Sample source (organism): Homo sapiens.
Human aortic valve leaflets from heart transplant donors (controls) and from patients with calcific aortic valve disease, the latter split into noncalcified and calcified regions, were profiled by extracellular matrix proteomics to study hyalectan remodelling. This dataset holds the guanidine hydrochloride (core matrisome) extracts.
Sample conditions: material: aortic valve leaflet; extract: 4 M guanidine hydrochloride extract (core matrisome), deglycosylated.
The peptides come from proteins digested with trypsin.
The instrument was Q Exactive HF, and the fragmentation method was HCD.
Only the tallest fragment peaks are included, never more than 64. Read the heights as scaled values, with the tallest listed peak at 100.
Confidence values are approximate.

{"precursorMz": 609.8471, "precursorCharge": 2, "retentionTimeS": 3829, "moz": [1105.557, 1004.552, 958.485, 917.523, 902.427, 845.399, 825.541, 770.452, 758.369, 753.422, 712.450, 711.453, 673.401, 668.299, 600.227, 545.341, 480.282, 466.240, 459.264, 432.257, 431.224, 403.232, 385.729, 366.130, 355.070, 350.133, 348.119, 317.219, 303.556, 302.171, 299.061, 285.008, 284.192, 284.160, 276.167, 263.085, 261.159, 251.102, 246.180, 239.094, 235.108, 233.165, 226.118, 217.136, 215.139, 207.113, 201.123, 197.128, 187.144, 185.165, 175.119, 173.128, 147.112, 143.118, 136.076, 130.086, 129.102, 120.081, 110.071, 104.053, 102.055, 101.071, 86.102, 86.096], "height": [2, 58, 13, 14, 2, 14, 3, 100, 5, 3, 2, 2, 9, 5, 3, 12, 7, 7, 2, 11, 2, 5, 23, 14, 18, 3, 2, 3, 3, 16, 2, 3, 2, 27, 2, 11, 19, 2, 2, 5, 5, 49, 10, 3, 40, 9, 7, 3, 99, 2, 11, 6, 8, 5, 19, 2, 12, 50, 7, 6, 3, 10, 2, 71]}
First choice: TLSFPQLGVTR (secure, 99%)
Modified residues: none; Formula: C55H91N15O16; Calculated mass: 1217.6768 Da; Precursor mass error: +2.3 ppm; Share of listed intensity explained: 68%; Bond coverage: 8 of 10; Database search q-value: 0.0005; From protein: Matrix-remodeling-associated protein 5 (MXRA5, Q9NR99); Residues: 1737-1747; Organism: Homo sapiens; Measured neutral mass: 1217.680 Da; Stretches of unproven order: T1-L2, G8-V9
Ions assigned:
ion	m/z
imm(L/I)	86.096
imm(Q)	101.071
imm(F)	120.081
int(LS-CO)	173.128
y(1)	175.119
a(2)	187.144
b(2)-H2O	197.128
int(LS)	201.123
int(SF-CO)	207.113
b(2)	215.139
int(PQ)	226.118
int(SF)	235.108
y(2)	276.167
b(3)-H2O	284.160
b(3)	302.171
y(7)++	385.729
y(4)	432.257
y(8)++	459.264
y(5)	545.341
y(6)	673.401
y(7)-NH3	753.422
y(7)	770.452
y(8)	917.523
y(9)	1004.552